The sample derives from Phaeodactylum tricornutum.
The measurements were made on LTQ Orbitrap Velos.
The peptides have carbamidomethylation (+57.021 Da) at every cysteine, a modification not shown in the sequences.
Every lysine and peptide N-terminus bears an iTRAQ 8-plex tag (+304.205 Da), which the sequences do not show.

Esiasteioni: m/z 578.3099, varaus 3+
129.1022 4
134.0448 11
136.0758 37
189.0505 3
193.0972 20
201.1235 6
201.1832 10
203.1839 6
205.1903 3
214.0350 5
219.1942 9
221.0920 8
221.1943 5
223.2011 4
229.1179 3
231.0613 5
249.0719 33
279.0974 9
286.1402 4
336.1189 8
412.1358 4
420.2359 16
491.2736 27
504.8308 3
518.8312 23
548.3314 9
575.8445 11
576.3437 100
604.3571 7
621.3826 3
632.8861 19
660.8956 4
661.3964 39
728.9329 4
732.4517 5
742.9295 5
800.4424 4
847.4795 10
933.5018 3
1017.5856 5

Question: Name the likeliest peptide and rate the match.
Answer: DAIKDIGYDD (prob. 0.99)

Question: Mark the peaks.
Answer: 134.04 [y1]; 136.08 [immonium Y]; 193.10 [GY-CO internal]; 201.12 [DI-CO internal]; 221.09 [GY internal]; 229.12 [DI internal]; 231.06 [y2-H2O]; 249.07 [y2]; 279.10 [YD internal]; 286.14 [DIG internal]; 336.12 [GYD internal]; 412.14 [y3]; 420.24 [b1]; 491.27 [b2]; 518.83 [b4++]; 548.33 [KD internal]; 576.34 [b5++]; 604.36 [b3]; 632.89 [b6++]; 661.40 [b7++]; 732.45 [AIKD internal]; 742.93 [b8++]; 800.44 [b9++]

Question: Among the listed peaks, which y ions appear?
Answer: y1, y2 and y3.

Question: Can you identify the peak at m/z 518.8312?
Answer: At m/z 518.8312: b4++, corresponding to the first 4 residues (DAIK), charge 2+.

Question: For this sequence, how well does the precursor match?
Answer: The mass error is -3.6 ppm, as the calculated m/z is 578.3120.

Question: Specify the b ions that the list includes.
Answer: b1, b2, b3, b4, b5, b6, b7, b8 and b9.